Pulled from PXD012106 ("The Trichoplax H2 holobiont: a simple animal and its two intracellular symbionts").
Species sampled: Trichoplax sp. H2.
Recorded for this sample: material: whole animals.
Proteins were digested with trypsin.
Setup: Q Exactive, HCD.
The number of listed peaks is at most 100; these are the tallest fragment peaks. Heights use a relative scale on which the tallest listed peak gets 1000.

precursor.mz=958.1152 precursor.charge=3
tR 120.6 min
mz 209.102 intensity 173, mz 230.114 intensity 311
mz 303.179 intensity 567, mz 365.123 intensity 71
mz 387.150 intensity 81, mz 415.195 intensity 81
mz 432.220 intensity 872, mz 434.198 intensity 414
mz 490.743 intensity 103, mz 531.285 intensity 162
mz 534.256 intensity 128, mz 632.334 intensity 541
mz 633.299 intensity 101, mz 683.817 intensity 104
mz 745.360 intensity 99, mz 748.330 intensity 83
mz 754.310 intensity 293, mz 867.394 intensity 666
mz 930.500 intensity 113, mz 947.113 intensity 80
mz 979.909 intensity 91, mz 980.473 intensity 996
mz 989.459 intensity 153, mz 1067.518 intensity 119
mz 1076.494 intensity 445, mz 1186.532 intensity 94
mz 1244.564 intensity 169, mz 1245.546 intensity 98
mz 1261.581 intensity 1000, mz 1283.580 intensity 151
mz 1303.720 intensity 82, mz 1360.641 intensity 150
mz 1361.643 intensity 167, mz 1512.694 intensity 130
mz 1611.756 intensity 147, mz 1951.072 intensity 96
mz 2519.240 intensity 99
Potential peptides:
1. HASQESNLLSSETQVGQSNNETVEQR - 0.99
Mods: none | Calculated monoisotopic mass: 2871.3231 Da | Share of listed intensity explained: 90% | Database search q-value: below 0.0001 | Observed mass: 2871.324 Da | Stretches of unproven order: H1-A2, S3-N7, S11-E12, T13-Q14, G16-Q17, N19-E21, Q25-R26
Fragment matches:
m/z 1261.581: y11
m/z 980.473: b9
m/z 432.220: y3
m/z 867.394: b8
m/z 303.179: y2
m/z 632.334: y5
m/z 1076.494: y9
m/z 434.198: b8^2
m/z 230.114: TQ internal
m/z 754.310: b7
m/z 209.102: b2
m/z 1244.564: y11-NH3
m/z 1361.643: y12 iso1
m/z 531.285: y4
m/z 989.459: y8
m/z 1283.580: b12
m/z 1360.641: y12
m/z 1611.756: b15
m/z 1512.694: b14
m/z 534.256: b10^2
m/z 1067.518: b10
m/z 683.817: b13-H2O^2
m/z 490.743: b9^2
m/z 633.299: b12-H2O^2
m/z 1186.532: y10-H2O
m/z 748.330: b14-NH3^2
m/z 415.195: y3-NH3